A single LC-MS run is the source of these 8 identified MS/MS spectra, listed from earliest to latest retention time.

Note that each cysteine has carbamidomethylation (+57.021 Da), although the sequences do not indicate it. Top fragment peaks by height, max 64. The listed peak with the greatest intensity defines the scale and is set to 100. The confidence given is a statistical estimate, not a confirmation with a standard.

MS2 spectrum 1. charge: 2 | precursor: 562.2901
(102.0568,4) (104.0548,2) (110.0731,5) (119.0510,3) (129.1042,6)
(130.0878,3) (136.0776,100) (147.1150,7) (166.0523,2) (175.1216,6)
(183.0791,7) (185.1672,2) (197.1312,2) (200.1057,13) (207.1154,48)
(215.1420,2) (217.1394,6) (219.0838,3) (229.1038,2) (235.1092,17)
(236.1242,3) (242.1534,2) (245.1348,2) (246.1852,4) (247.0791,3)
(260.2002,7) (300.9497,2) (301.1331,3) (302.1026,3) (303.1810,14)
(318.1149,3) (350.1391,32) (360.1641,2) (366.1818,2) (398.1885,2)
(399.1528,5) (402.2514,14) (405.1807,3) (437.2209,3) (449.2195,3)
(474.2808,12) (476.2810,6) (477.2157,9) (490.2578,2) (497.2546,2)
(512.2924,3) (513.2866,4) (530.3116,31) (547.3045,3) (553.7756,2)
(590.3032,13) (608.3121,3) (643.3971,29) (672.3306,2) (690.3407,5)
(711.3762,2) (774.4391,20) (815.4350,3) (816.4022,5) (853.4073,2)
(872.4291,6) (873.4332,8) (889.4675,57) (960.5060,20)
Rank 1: YADMLQVGAR (very strong, 99%)
Chemical formula: C48H78N14O15S; Protein: 3-deoxy-7-phosphoheptulonate synthase (aroF, A0AAW9JVY2)
Identified fragments: y1 +R (175.1216), y3 +GA (303.1810), y4 +V (402.2514), y5 +Q (530.3116), y6 +L (643.3971), y7 +M (774.4391), y8 +D (889.4675), y9 +A (960.5060), b2 +YA (235.1092), b3 +D (350.1391), y5-NH3 (513.2866), a2 (207.1154), precursor-NH3^2 (553.7756), int. ML-CO (217.1394), int. DM-CO (219.0838), int. LQ (242.1534), int. ML (245.1348), int. DM (247.0791), int. ADM (318.1149), int. DML (360.1641), M immonium (104.0548), Y immonium (136.0776)
Probable co-eluting peptide: EIDHLPEYEADDLK [z=3] - y1 (147.1150), y2 (260.2002), y4 (490.2578), b5 (608.3121), y6 (690.3407), y7 (853.4073)

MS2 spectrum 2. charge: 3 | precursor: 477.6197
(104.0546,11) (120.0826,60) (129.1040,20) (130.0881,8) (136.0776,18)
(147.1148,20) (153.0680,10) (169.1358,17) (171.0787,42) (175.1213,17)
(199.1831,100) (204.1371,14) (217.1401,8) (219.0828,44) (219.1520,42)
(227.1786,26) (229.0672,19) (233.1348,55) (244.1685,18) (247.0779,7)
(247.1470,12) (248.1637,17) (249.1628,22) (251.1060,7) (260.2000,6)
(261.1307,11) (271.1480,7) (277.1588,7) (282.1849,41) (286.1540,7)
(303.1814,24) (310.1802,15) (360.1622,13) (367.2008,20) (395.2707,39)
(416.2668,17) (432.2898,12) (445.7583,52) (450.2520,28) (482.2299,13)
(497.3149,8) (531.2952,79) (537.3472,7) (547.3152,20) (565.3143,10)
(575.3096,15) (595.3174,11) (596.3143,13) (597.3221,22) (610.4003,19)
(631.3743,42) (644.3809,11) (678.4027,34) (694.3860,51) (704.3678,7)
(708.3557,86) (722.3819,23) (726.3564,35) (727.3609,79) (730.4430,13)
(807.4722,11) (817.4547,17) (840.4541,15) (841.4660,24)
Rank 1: TKLPGLVFTETPK (strong, 90%)
Chemical formula: C67H111N15O19; Protein: Penicillin-binding transpeptidase domain-containing protein (RAK27_15890, A0AAW9JX02)
Identified fragments: y1 +K (147.1148), y2 +P (244.1685), y5 +TET (575.3096), y6 +F (722.3819), b5 (497.3149), b5^2 (249.1628), b6 +L (610.4003), y1-H2O (129.1040), y1-NH3 (130.0881), y6-H2O (704.3678), F immonium (120.0826)
Probable co-eluting peptide: M[Oxidation]LFDALTK [z=2] - y2 (248.1637), b2 (261.1307), y4 (432.2898), y5 (547.3152), y6 (694.3860), y7 (807.4722)

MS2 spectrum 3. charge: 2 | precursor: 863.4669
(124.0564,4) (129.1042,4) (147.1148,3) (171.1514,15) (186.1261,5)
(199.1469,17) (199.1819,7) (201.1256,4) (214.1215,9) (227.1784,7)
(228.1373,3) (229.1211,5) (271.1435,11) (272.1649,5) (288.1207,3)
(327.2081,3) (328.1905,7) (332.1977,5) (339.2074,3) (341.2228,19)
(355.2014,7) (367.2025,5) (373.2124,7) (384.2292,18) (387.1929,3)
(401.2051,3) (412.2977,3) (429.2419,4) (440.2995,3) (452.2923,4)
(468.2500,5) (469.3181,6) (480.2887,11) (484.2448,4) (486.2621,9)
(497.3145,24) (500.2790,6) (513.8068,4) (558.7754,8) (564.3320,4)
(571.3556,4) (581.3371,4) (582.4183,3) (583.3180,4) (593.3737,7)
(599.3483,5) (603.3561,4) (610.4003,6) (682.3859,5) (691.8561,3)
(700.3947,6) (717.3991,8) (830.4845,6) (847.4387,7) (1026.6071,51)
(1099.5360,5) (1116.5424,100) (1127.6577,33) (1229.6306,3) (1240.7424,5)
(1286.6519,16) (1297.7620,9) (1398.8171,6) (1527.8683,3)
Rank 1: IINVGIPGDTTNGGLER (strong, 90%)
Chemical formula: C73H124N22O26; Protein: GDSL-type esterase/lipase family protein (RAK27_09935, A0AAW9JQN1)
Identified fragments: y8 (847.4387), y11 +PGD (1116.5424), y11^2 (558.7754), y12 +I (1229.6306), y13 +G (1286.6519), b2 +II (227.1784), b3 +N (341.2228), b5 +VG (497.3145), b6 +I (610.4003), b5-NH3 (480.2887), b6-NH3 (593.3737), a2 (199.1819), a5 (469.3181), int. GGL (228.1373), int. NVG (271.1435), int. INV (327.2081), int. INVG (384.2292)
Probable co-eluting peptide: VVETGITPVINTGIANK [z=2] - y1 (147.1148), b2 (199.1469), b3 (328.1905), y3 (332.1977), b4 (429.2419), b5 (486.2621), b6 (599.3483), y6 (603.3561), b7 (700.3947), y7 (717.3991), y8 (830.4845), y10 (1026.6071), y11 (1127.6577), y12 (1240.7424), y13 (1297.7620), y14 (1398.8171)

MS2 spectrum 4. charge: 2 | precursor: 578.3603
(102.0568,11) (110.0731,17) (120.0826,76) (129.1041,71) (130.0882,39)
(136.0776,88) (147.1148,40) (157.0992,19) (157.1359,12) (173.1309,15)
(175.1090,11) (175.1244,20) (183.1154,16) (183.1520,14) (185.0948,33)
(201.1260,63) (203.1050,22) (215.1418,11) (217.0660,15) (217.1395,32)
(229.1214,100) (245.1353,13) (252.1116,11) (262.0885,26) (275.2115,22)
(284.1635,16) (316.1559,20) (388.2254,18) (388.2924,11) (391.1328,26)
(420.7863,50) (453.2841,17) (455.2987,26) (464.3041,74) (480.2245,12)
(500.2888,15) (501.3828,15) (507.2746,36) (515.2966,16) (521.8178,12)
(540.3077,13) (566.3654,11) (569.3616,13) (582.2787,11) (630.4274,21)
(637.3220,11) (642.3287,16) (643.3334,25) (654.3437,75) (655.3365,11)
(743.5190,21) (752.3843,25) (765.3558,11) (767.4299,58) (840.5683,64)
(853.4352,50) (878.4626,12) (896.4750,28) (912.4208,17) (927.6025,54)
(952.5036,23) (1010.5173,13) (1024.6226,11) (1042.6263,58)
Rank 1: IDSPLELIKK (very strong, 99%)
Chemical formula: C53H94N12O16; Protein: D-ribose ABC transporter substrate-binding protein (RAK27_09695, A0AAW9K6B9)
Identified fragments: y1 +K (147.1148), y2 +K (275.2115), y4 +LI (501.3828), y5 +E (630.4274), y6 +L (743.5190), y7 +P (840.5683), y7^2 (420.7863), y8 +S (927.6025), y8^2 (464.3041), y9 +D (1042.6263), y9^2 (521.8178), b2 +ID (229.1214), b3 +S (316.1559), b6 +PLE (655.3365), y1-H2O (129.1041), y1-NH3 (130.0882), y8-H2O^2 (455.2987), y9-H2O (1024.6226), b6-H2O (637.3220), a2 (201.1260), int. PLELI (566.3654), E immonium (102.0568)
Probable co-eluting peptide: M[Oxidation]NELFANFR [z=2] - b2 (262.0885), b3 (391.1328), y4 (507.2746), y5 (654.3437), y6 (767.4299), y7 (896.4750), y8 (1010.5173)

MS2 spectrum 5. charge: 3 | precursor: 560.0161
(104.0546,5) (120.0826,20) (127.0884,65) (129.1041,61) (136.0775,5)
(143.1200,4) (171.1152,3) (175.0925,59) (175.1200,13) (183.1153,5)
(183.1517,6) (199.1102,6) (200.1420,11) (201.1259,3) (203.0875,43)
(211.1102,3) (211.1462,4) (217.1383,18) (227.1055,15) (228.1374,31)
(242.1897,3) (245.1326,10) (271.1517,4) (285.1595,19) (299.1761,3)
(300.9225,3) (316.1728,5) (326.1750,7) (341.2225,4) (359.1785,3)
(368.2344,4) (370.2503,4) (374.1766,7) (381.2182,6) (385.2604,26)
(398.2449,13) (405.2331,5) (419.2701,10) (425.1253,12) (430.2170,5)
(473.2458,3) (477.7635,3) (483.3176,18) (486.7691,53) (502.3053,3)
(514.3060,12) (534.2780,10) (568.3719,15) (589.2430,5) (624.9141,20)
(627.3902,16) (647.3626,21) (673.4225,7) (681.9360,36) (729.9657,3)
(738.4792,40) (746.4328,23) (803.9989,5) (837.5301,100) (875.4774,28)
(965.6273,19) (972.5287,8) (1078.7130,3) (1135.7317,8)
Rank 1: AMINLGIKPIIEPIR (very strong, 99%)
Chemical formula: C77H136N20O19S; Protein: Peptidase T (pepT, A0AAW9K0S3)
Identified fragments: y1 +R (175.1200), y3 +PI (385.2604), y4 +E (514.3060), y5 +I (627.3902), y7 +PI (837.5301), y7^2 (419.2701), y8 +K (965.6273), y8^2 (483.3176), y9 +I (1078.7130), y10 +G (1135.7317), y10^2 (568.3719), y11^2 +L (624.9141), y12^2 +N (681.9360), y13^2 +I (738.4792), y14^2 +M (803.9989), b2 +AM (203.0875), b3 +I (316.1728), b4 +N (430.2170), y3-NH3 (368.2344), y12-NH3^2 (673.4225), y13-NH3^2 (729.9657), a2 (175.0925), int. LG-CO (143.1200), int. LG (171.1152), int. PI-CO (183.1517), int. EP-CO (199.1102), int. IN-CO (200.1420), int. PI (211.1462), int. EP (227.1055), int. IN (228.1374), int. IK (242.1897), int. NLG (285.1595), int. INL (341.2225), int. MIN (359.1785), int. INLG (398.2449), M immonium (104.0546)
Probable co-eluting peptide: FPEVLEMVR [z=2] - b2 (245.1326), b3 (374.1766), y3 (405.2331), b4 (473.2458), y4 (534.2780), y5 (647.3626), y6 (746.4328), y7 (875.4774), y8 (972.5287)

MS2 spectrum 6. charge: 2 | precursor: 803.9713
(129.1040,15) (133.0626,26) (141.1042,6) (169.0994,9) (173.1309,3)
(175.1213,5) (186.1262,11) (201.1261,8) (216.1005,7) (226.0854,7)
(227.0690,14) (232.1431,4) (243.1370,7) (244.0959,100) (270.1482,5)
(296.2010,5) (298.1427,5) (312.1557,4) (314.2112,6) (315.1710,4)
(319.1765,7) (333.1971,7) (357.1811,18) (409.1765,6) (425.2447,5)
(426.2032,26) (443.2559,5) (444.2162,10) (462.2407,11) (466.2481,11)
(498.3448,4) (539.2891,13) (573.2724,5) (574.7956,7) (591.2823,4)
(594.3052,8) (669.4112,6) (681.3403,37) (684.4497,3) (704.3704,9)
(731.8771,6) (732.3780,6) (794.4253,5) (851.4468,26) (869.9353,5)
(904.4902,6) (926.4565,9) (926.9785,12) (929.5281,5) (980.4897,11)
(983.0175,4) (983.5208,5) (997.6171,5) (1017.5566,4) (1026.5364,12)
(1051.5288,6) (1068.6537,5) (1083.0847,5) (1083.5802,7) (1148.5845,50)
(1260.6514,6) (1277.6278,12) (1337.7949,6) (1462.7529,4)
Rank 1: APTPTAAAELSVPLLR (strong, 90%)
Chemical formula: C72H123N19O22; Protein: Exodeoxyribonuclease 7 large subunit (xseA, A0AAW9K1D2)
Identified fragments: y1 +R (175.1213), y4 +PLL (498.3448), y6 +SV (684.4497), y9 +AEL (997.6171), y10 +A (1068.6537), y13 +PTA (1337.7949), b2 +AP (169.0994), b3 +T (270.1482), b6 +PTA (539.2891), a2 (141.1042)
Probable co-eluting peptide: DQISILEFGKEPAEGISQFSGR [z=3] - y2 (232.1431), b2 (244.0959), y3 (319.1765), b3 (357.1811), b4 (444.2162), y4 (466.2481), y5 (594.3052), y6 (681.3403), y7 (794.4253), y8 (851.4468), y9 (980.4897), y10 (1051.5288), y11 (1148.5845), y12 (1277.6278), y14 (1462.7529)

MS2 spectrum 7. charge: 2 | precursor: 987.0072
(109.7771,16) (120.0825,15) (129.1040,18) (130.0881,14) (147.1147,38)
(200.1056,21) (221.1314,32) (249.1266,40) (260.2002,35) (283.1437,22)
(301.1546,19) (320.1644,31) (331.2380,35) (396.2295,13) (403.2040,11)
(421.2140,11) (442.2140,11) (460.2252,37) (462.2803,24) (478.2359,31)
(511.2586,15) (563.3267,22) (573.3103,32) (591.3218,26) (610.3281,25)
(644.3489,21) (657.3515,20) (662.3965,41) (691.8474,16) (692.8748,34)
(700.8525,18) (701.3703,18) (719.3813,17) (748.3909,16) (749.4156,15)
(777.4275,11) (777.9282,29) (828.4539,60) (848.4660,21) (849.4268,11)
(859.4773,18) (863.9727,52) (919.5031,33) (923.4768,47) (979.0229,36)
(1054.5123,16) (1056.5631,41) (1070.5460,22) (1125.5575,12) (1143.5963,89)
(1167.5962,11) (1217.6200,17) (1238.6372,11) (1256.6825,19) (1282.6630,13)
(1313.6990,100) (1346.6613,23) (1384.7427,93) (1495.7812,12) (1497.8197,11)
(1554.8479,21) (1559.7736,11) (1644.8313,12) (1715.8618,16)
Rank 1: QATINVEFFPVM[Oxidation]AGSAFK (strong, 90%)
Chemical formula: C91H137N21O26S
Identified fragments: y1 +K (147.1147), y9 (923.4768), y10 +F (1070.5460), y11 +F (1217.6200), y12 +E (1346.6613), y14 +NV (1559.7736), b2 +QA (200.1056), b3 +T (301.1546), y1-H2O (129.1040), y1-NH3 (130.0881), y9-CH4SO (859.4773), y12-CH4SO (1282.6630), y14-CH4SO (1495.7812), b3-H2O (283.1437), b4-H2O (396.2295), b5-NH3 (511.2586), b6-NH3 (610.3281), F immonium (120.0825)

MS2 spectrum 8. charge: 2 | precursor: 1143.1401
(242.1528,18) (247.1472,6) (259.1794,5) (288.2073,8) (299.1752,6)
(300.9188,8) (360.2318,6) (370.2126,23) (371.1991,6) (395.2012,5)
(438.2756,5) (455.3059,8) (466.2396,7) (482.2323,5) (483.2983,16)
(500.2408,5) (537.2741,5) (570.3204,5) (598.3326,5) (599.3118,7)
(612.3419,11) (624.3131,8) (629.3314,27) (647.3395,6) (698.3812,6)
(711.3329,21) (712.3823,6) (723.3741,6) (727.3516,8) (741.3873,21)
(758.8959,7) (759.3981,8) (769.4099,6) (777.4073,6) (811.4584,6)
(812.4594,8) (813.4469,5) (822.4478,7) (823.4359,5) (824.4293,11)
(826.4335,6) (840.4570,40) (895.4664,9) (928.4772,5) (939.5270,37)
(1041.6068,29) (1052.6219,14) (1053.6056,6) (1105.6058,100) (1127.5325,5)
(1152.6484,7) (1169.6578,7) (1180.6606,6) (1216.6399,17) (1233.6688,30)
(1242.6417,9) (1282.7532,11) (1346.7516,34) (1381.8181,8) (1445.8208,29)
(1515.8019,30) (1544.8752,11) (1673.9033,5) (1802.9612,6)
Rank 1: AGLQIEEVVLQPLAISSAAM[Oxidation]TK (very strong, 99%)
Chemical formula: C100H173N25O33S; Protein: Cell division protein FtsA (ftsA, A0AAW9K7F0)
Identified fragments: y3 +M[Oxidation]TK (395.2012), y4 +A (466.2396), y5 +A (537.2741), y6 +S (624.3131), y8 +IS (824.4293), y9 +A (895.4664), y11 +PL (1105.6058), y12 +Q (1233.6688), y13 +L (1346.7516), y14 +V (1445.8208), b3 +AGL (242.1528), b4 +Q (370.2126), b5 +I (483.2983), b6 +E (612.3419), b7 +E (741.3873), b8 +V (840.4570), b9 +V (939.5270), y7-CH4SO (647.3395), y11-CH4SO (1041.6068), y12-NH3 (1216.6399), y13-CH4SO (1282.7532), y14-CH4SO (1381.8181), b7-H2O (723.3741), b8-H2O (822.4478), b8-NH3 (823.4359), a5 (455.3059), a8 (812.4594), int. GLQ (299.1752), int. QIE (371.1991), int. VLQP (438.2756), int. QIEE (500.2408)

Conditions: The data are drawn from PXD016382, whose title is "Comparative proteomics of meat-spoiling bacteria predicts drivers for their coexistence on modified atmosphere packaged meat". Digestion enzyme: trypsin. How were the spectra acquired? On Q Exactive HF-X, using HCD.